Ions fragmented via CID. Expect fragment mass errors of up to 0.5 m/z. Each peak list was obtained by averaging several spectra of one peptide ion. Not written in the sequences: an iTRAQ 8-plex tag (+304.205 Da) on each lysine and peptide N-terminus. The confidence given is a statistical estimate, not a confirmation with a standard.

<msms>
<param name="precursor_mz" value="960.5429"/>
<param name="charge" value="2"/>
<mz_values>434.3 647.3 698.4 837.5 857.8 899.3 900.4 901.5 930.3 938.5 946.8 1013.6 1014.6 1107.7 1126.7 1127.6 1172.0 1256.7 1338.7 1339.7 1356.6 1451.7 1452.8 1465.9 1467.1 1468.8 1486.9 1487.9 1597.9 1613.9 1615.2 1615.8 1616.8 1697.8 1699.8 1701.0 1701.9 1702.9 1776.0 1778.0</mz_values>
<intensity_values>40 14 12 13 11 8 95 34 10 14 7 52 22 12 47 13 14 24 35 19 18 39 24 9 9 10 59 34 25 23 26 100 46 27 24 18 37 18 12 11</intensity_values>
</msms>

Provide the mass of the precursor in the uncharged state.
1919.071 Da, from (m/z − 1.00728) × 2.

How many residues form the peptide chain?
The peptide has 11 residues.

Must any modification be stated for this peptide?
No modification to report.

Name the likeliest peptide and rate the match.
* EYTSDILETLK - 0.99

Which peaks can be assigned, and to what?
y10 = 1486.9, b1 = 434.3, b3 = 698.4, b5 = 900.4, b6 = 1013.6, b7 = 1126.7, b9 = 1356.6, y10-18 = 1468.8, b9-18 = 1338.7, b10-18 = 1451.7, b5 iso1 = 901.5, b6 iso1 = 1014.6, b7 iso1 = 1127.6, b9-18 iso1 = 1339.7, b10-18 iso1 = 1452.8, y10 iso1 = 1487.9

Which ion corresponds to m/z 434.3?
m/z 434.3 corresponds to b1, i.e. the first residue (E), charge 1+.

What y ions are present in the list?
y10.